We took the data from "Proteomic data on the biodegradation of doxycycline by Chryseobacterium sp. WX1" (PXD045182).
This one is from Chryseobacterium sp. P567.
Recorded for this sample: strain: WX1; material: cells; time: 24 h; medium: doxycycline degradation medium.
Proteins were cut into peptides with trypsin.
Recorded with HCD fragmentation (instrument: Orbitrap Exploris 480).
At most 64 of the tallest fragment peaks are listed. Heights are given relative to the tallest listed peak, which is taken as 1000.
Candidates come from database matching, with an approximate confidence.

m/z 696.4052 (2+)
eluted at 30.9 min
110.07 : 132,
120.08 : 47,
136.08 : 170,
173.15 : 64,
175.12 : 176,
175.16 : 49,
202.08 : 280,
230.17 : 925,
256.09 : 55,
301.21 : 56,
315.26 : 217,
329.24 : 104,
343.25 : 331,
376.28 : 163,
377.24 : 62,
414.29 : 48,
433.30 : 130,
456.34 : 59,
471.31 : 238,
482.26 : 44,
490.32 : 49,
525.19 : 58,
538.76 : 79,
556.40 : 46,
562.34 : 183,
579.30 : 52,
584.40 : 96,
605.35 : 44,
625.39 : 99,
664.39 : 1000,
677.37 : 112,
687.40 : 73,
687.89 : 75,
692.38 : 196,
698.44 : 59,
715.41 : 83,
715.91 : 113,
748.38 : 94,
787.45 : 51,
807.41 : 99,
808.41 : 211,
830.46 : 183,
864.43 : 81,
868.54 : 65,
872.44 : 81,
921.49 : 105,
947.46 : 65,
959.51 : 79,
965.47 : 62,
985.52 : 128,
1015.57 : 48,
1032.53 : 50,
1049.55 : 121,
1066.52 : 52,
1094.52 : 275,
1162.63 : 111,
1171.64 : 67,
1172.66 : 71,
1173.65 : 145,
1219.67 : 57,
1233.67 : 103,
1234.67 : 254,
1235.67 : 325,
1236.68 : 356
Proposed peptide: [+229.1629]-LQIMDEGK[+229.1629] (high, 99%)
Monoisotopic mass: 1390.7896 Da; Mass error: +4.5 ppm; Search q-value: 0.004; Neutral mass: 1390.796 Da; Specificity: one end was not made by the enzyme
Fragment matches: 376.28 is y1, 433.30 is y2, 562.34 is y3, 677.37 is y4, 808.41 is y5, 921.49 is y6, 1049.55 is y7, 343.25 is b1, 471.31 is b2, 584.40 is b3, 830.46 is b5, 959.51 is b6, 1032.53 is y7-NH3, 315.26 is a1, 556.40 is a3, 687.40 is prec-H2O++, 687.89 is prec-NH3++, 230.17 is tag ion